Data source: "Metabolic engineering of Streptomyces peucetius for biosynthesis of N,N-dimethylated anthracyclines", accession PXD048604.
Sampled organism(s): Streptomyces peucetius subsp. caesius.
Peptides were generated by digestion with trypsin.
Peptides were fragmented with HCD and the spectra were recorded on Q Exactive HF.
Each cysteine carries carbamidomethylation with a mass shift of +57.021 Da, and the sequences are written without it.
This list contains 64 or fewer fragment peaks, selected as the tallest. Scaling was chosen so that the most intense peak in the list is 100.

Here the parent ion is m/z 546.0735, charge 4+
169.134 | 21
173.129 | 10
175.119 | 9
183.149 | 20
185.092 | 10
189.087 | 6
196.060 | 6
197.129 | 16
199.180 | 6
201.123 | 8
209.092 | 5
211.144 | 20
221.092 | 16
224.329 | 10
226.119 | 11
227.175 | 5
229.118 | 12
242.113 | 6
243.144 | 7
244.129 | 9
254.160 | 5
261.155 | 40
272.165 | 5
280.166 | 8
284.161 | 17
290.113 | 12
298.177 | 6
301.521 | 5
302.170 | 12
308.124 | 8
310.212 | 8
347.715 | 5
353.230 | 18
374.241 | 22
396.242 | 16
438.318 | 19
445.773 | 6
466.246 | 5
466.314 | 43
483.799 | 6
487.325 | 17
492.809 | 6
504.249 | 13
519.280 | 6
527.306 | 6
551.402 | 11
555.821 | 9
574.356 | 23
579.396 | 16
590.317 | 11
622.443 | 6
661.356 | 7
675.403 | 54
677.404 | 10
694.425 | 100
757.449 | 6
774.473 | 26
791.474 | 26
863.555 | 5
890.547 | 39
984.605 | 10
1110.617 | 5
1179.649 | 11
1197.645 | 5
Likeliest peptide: RPVIIDPVYGSPLVTSLINK, confident, 99%
Mods: none
Formula: C101H169N25O28
Calculated monoisotopic mass: 2180.2569 Da
Mass error: +3.7 ppm
Source protein: Small ribosomal subunit protein uS7 (rpsG, A0ABY6I9Y8)
Location: 10-29
Protein's organism: Streptomyces peucetius
Identified fragments: 169.134 is internal-PV-CO | 173.129 is internal-VT-CO | 183.149 is internal-PL-CO | 185.092 is internal-SP | 189.087 is internal-TS | 197.129 is internal-PV | 199.180 is internal-II-CO | 201.123 is internal-VT | 211.144 is internal-PL | 221.092 is internal-YG | 227.175 is internal-II | 229.118 is internal-ID | 242.113 is internal-GSP | 243.144 is y(2)-H2O | 244.129 is y(2)-NH3 | 254.160 is b(2) | 261.155 is y(2) | 280.166 is internal-SPL-H2O | 284.161 is internal-TSL-H2O | 290.113 is internal-YGS-H2O | 298.177 is internal-SPL | 302.170 is internal-TSL | 308.124 is internal-YGS | 310.212 is internal-PVI | 347.715 is b(6)++ | 353.230 is b(3) | 374.241 is y(3) | 396.242 is b(7)++ | 438.318 is a(4) | 445.773 is b(8)++ | 466.314 is b(4) | 483.799 is y(9)-H2O++ | 487.325 is y(4) | 492.809 is y(9)++ | 527.306 is b(9)++ | 551.402 is a(5) | 555.821 is b(10)++ | 574.356 is y(5) | 579.396 is b(5) | 675.403 is y(6) | 677.404 is b(6)-NH3 | 694.425 is b(6) | 757.449 is y(7)-NH3 | 774.473 is y(7) | 791.474 is b(7) | 890.547 is b(8) | 984.605 is y(9) | 1110.617 is b(10) | 1179.649 is b(11)-H2O | 1197.645 is b(11)